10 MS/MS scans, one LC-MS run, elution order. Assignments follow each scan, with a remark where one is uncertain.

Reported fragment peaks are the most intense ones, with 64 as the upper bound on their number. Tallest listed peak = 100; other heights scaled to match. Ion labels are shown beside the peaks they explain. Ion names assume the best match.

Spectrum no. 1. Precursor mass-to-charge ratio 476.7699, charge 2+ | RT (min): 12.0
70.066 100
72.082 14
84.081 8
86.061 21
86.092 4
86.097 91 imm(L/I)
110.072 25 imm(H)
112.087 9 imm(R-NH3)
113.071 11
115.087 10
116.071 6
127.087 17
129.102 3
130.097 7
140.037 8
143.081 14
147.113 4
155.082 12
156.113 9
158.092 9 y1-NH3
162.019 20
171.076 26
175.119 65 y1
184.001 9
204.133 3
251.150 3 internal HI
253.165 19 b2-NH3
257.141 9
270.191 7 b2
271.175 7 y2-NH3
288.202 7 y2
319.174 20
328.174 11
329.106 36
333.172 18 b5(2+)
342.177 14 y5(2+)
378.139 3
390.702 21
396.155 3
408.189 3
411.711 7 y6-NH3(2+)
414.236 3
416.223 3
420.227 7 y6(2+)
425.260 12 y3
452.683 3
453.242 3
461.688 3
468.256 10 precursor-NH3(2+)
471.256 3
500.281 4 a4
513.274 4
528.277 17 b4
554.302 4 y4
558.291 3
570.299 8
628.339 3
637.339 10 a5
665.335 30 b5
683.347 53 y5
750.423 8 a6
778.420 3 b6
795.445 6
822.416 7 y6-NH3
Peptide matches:
#1 LREEHIR (very strong, 99%)
Calculated monoisotopic mass: 951.5250 Da | Measured neutral mass: 951.525 Da

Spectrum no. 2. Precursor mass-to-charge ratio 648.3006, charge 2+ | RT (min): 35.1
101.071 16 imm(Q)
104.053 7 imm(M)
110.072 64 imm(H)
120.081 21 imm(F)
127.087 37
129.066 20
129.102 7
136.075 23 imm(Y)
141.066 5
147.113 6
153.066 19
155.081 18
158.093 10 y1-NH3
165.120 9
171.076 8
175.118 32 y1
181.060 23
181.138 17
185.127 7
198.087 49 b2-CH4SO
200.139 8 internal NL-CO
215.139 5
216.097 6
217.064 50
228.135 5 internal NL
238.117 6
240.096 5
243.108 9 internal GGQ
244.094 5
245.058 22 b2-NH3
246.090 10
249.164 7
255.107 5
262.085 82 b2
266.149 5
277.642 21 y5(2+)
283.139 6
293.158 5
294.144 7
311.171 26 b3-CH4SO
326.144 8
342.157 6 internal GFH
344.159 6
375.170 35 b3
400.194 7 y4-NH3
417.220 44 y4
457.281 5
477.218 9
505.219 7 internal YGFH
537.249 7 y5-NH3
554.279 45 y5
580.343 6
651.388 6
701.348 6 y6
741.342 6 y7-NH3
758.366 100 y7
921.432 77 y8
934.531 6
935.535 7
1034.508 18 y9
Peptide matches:
#1 M[Oxidation]NLYGFHGGQR (very strong, 99%)
Calculated monoisotopic mass: 1294.5877 Da | Measured neutral mass: 1294.587 Da

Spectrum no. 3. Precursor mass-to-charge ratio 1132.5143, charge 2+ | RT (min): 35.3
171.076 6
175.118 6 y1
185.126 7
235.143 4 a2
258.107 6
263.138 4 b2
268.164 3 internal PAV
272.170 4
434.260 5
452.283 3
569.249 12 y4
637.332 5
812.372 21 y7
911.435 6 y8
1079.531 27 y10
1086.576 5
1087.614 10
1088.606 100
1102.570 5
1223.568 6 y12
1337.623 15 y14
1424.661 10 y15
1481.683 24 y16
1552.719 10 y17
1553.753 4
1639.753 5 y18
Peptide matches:
#1 VYSTSSSAGSGGGSPAVGSVC[Carbamidomethyl]YAR (very strong, 99%)
Calculated monoisotopic mass: 2263.0175 Da | Measured neutral mass: 2263.014 Da

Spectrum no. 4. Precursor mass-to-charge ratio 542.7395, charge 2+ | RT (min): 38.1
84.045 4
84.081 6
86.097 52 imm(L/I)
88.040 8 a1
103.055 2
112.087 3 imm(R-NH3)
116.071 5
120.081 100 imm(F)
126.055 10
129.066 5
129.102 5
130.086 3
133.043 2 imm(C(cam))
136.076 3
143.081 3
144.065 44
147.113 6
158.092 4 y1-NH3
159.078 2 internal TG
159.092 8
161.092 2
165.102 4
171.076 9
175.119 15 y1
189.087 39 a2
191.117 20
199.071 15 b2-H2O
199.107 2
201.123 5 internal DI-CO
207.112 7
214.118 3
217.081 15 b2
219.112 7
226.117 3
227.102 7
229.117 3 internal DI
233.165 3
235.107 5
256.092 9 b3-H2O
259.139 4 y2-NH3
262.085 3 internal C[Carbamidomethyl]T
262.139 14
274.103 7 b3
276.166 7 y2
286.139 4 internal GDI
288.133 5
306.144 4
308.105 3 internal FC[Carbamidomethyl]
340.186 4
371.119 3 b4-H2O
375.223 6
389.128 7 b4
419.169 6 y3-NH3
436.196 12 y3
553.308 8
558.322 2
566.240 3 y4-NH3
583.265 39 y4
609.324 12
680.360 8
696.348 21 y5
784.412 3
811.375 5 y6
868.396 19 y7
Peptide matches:
#1 DTGDIFC[Carbamidomethyl]TR (very strong, 99%)
Calculated monoisotopic mass: 1083.4655 Da | Measured neutral mass: 1083.464 Da

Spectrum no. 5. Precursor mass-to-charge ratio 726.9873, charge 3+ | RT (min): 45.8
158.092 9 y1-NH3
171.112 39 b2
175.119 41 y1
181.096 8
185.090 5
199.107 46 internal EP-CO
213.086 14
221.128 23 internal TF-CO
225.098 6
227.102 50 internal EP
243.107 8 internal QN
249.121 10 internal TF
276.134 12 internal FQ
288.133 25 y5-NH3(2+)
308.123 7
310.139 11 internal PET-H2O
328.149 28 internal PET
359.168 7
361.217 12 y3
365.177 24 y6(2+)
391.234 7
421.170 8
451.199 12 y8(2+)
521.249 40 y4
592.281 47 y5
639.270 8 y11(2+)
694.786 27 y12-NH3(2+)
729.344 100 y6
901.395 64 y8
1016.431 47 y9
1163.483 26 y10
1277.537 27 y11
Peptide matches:
#1 GLEPETFQNFDGDHAC[Carbamidomethyl]SVR (very strong, 99%)
Calculated monoisotopic mass: 2177.9436 Da | Measured neutral mass: 2177.940 Da

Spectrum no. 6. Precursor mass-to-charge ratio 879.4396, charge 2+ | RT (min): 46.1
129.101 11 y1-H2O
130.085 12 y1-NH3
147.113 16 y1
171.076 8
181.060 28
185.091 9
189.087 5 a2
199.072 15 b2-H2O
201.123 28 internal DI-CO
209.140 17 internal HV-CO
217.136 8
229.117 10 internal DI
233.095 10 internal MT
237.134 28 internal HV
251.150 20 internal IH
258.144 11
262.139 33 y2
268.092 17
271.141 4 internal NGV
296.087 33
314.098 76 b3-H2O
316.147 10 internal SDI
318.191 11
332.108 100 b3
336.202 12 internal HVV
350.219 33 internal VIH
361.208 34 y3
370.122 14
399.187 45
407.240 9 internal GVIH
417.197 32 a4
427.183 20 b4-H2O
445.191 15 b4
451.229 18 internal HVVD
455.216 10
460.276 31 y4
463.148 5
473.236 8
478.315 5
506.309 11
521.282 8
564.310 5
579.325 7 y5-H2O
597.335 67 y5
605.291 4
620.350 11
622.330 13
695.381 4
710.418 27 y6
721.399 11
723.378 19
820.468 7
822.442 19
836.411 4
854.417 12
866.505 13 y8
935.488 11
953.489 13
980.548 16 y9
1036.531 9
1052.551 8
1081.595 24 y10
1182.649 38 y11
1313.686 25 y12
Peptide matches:
#1 ESDIMTTNGVIHVVDK (very strong, 99%)
Calculated monoisotopic mass: 1756.8665 Da | Measured neutral mass: 1756.865 Da

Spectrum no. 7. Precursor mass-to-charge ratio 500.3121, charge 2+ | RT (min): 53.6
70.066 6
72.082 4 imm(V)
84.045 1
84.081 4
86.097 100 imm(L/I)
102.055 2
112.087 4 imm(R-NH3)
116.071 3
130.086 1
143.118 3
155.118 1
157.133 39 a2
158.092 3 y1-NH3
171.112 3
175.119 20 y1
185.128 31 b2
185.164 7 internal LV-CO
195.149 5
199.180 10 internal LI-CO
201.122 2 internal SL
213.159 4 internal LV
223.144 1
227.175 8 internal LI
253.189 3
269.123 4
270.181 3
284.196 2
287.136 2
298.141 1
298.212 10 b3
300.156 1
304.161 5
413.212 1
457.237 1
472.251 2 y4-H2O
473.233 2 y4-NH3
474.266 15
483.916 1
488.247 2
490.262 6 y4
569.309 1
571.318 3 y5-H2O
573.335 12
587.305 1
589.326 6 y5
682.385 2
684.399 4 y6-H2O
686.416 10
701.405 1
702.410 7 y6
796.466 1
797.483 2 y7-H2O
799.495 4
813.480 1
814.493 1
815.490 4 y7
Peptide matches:
#1 ALILVDSLR (strong, 85%)
Calculated monoisotopic mass: 998.6124 Da | Measured neutral mass: 998.610 Da

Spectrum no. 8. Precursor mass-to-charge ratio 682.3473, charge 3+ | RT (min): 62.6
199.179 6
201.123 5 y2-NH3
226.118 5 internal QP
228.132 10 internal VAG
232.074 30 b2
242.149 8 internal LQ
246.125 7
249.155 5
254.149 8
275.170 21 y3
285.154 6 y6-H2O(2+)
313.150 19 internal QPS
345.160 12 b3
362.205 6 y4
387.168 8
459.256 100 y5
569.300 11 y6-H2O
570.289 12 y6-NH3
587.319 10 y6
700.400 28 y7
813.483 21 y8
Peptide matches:
#1 AC[Carbamidomethyl]LWGTGC[Carbamidomethyl]VAGVLLQPSGAK (strong, 90%)
Calculated monoisotopic mass: 2044.0234 Da | Measured neutral mass: 2044.020 Da

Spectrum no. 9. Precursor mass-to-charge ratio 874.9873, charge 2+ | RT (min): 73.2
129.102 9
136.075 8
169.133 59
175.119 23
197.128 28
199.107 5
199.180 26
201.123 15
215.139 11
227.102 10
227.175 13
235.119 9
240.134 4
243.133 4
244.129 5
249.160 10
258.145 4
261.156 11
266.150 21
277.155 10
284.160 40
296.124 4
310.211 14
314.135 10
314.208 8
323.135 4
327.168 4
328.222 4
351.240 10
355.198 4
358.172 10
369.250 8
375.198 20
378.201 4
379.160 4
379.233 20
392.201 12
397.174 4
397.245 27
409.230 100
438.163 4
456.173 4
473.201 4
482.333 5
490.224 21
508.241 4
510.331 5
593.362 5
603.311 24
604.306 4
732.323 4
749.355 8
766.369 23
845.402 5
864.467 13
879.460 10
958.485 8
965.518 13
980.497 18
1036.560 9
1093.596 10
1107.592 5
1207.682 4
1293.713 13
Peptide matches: unassigned
Measured neutral mass: 1747.960 Da

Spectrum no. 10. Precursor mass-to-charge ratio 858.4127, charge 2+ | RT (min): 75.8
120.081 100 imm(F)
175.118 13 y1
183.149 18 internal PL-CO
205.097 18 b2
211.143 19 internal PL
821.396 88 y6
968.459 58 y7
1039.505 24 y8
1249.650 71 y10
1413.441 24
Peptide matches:
#1 FGFDPLAFPEFSWR (strong, 90%)
Calculated monoisotopic mass: 1714.8144 Da | Measured neutral mass: 1714.811 Da

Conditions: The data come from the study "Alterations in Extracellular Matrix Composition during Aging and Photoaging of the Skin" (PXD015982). The material is from Homo sapiens. The study examines how intrinsic aging and photoaging change the proteomic composition of the human dermal extracellular matrix. Skin from six donors in two groups (likely young and aged) was sampled at the hip, the inner arm (sun-protected) and the forearm (sun-exposed). Each sample was split into sequential cellular, soluble ECM and insoluble ECM fractions, which were analysed separately. Experimental condition: material: skin, inner arm (sun-protected). Protein digestion was performed with trypsin. The mass spectrometer was LTQ Orbitrap Velos.